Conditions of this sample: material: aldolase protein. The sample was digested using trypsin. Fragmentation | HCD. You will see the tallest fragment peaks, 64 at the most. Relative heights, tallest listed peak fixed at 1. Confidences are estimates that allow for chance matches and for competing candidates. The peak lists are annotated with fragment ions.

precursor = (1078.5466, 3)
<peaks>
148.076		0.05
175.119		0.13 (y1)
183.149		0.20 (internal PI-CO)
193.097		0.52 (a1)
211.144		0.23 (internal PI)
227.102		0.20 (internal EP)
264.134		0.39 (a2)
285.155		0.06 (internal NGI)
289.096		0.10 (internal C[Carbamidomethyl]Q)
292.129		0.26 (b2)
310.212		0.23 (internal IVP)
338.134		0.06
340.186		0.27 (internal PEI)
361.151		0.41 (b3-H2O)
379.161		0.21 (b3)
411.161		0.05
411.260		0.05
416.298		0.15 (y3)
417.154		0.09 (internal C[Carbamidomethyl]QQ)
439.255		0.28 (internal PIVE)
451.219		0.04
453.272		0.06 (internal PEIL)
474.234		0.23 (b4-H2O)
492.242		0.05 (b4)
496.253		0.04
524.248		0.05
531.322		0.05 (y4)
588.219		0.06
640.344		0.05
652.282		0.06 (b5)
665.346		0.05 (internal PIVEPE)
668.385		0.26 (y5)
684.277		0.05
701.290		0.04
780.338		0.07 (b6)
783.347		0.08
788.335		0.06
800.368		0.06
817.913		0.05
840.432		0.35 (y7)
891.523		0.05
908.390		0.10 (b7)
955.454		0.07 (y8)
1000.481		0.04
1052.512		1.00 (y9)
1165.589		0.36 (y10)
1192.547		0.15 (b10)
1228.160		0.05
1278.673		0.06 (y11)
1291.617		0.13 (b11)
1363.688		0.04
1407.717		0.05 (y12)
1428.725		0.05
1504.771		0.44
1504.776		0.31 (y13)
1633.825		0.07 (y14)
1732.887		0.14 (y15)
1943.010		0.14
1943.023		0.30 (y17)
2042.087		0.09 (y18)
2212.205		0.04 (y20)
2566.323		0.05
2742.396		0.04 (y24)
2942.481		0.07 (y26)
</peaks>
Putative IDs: {"[Carbamidomethyl]-YASIC[Carbamidomethyl]QQNGIVPIVEPEILPDGDHDLKR": "75%"}
Observed mass: 3232.618 Da